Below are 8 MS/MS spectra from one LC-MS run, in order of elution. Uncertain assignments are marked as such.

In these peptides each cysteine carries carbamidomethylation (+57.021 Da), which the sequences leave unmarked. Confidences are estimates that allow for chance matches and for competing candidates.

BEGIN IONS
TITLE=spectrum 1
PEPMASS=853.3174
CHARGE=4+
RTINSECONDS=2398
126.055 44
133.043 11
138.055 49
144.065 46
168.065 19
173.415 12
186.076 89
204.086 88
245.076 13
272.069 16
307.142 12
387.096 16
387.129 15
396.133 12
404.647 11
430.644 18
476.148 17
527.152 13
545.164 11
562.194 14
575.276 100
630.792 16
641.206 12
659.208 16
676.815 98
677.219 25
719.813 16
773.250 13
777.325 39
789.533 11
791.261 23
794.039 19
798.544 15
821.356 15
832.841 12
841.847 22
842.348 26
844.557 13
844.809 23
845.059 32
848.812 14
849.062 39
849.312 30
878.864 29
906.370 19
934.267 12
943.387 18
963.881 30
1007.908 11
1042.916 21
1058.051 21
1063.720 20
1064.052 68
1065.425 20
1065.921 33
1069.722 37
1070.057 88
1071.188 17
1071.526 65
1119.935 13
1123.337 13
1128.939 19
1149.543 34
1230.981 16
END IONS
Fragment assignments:
imm(C(cam)): 133.043
ox HexNAc fragment: 138.055
ox HexNAc fragment: 144.065
ox HexNAc-2H2O: 168.065
ox HexNAc-H2O: 186.076
ox HexNAc: 204.086
internal DE: 245.076
b2-NH3: 272.069
y2: 307.142
b3-NH3: 387.096
b5-NH3: 545.164
b5: 562.194
y10^2+: 575.276
y11-H2O^2+: 630.792
b6-H2O: 659.208
b6: 677.219
y12^2+: 719.813
b7-H2O: 773.250
y13^2+: 777.325
b7: 791.261
y14-H2O^2+: 832.841
y14^2+: 841.847
y14^2+ 13C: 842.348
y15^2+: 906.370
b8-NH3: 934.267
y16^2+: 963.881
y18^2+: 1042.916
Y0^3+: 1069.722
Y0^3+ 13C: 1070.057
y20-H2O^2+: 1119.935
b10: 1123.337
y20^2+: 1128.939
y10: 1149.543
Plausible peptides:
  QCDGTDNCGDGTDEEDCEPPTAHTTHCK, carrying O-linked sugar of composition HexNAc1 (+203.079 Da) at an undetermined site	90%

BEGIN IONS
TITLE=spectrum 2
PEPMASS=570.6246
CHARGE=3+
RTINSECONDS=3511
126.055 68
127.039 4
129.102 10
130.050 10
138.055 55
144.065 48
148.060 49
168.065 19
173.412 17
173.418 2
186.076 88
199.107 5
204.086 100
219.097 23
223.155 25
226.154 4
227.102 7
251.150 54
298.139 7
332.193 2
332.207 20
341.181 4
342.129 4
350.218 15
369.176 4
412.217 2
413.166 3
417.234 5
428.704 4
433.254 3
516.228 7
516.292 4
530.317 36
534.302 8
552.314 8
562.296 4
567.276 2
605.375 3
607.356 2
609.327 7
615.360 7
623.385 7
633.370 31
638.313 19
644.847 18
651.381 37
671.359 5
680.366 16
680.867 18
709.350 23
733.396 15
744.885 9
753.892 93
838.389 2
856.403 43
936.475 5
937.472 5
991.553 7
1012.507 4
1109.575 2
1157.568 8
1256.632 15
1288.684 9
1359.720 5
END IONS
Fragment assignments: none made
Plausible peptides: unidentified

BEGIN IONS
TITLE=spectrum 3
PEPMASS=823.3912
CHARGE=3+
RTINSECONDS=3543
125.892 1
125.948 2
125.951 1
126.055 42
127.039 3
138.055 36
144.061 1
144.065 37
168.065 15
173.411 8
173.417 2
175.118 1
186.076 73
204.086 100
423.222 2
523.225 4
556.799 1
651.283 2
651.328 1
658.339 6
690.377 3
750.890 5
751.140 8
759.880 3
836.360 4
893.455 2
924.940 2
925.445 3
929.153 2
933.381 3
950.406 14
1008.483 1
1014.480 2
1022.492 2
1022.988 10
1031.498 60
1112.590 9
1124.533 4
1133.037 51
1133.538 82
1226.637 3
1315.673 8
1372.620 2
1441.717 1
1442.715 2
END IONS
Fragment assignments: none made
Plausible peptides: no peptide assigned

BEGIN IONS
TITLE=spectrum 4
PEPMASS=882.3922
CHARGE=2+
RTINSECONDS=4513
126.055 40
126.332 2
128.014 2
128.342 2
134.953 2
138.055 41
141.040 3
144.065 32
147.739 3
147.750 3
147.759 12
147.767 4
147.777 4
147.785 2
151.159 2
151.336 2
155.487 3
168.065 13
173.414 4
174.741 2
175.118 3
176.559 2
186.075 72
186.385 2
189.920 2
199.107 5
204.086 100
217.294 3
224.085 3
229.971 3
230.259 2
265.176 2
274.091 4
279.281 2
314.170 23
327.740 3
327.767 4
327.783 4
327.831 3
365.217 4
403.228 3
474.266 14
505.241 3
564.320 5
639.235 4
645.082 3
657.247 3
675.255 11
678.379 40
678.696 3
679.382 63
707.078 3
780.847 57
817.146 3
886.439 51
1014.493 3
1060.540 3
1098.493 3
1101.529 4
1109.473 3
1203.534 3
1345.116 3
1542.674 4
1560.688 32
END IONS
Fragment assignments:
ox HexNAc fragment: 138.055
ox HexNAc fragment: 144.065
ox HexNAc-2H2O: 168.065
y1: 175.118
ox HexNAc-H2O: 186.075
ox HexNAc: 204.086
y3: 403.228
y4: 474.266
b7-H2O: 657.247
b7: 675.255
Y0^2+: 780.847
y7: 886.439
y8: 1014.493
y9: 1101.529
Y0: 1560.688
Plausible peptides:
  EGGTDSQPEWALDR, carrying O-linked sugar of composition HexNAc1 (+203.079 Da) at an undetermined site	90%

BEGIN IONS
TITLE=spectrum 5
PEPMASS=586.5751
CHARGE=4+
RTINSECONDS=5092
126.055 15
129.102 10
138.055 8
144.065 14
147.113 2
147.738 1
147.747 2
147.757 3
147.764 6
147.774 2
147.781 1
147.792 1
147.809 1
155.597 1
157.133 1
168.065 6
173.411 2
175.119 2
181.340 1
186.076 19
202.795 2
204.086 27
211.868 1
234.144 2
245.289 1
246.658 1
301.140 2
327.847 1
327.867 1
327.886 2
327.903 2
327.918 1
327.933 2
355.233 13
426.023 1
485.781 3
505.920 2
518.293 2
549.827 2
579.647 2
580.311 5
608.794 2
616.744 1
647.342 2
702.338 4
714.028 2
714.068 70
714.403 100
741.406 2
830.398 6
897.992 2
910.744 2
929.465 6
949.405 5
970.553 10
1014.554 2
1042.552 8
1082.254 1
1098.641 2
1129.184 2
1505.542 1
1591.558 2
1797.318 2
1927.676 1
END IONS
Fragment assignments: none made
Plausible peptides: unknown

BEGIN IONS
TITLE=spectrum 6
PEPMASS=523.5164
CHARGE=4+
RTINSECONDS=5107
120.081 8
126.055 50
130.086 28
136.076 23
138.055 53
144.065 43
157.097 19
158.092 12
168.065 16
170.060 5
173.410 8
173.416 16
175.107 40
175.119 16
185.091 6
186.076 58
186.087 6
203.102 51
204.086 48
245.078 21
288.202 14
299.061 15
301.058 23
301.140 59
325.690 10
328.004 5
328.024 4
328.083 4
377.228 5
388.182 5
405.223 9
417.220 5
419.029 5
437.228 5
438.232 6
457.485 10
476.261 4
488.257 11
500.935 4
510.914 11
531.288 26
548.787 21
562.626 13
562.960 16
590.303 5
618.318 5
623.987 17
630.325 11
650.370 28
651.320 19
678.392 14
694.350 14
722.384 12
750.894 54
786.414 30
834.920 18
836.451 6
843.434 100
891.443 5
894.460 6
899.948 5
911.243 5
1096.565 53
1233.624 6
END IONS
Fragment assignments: none made
Plausible peptides: unknown

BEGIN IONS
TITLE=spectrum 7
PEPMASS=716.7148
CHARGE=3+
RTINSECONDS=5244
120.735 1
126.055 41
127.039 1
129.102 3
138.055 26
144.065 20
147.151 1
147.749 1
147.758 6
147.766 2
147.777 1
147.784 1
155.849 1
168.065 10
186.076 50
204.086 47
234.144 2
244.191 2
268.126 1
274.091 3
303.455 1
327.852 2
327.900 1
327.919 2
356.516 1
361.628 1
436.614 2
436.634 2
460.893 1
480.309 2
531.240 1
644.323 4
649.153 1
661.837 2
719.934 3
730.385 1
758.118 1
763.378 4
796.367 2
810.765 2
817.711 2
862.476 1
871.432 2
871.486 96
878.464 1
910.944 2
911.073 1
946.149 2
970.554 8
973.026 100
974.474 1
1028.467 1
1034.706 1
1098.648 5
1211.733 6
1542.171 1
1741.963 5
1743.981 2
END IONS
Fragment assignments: none made
Plausible peptides: no reliable match

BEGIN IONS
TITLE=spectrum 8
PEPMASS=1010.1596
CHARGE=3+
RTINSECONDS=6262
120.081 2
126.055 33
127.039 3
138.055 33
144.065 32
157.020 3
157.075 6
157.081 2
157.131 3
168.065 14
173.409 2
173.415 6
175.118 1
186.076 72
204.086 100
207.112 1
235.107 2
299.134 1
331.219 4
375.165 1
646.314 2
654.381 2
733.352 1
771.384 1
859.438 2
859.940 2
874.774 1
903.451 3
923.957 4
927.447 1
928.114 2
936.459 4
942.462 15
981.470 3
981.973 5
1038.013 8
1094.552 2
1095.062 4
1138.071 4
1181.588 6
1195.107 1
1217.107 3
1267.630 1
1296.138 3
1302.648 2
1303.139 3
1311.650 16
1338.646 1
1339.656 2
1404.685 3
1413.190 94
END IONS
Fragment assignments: none made
Plausible peptides: none found

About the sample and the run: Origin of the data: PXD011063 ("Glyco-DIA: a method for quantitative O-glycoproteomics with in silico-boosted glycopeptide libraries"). The sample under study is from Homo sapiens. Method development for quantitative O-glycoproteomics using data-independent acquisition with a spectral library of core1 O-glycopeptides built from cell lines and human serum. Serum digested with trypsin after RapiGest, reduction and alkylation; C18 cleanup; neuraminidase desialylation; Jacalin lectin weak affinity chromatography for T/Tn glycopeptides; high-pH fractionation; Orbitrap Fusion HCD DDA. Recorded for this sample: material: cells; extract: tryptic digest, VVA lectin enrichment (Tn glycopeptides). Digested with trypsin. Fragmentation by HCD; spectra measured on Orbitrap Fusion.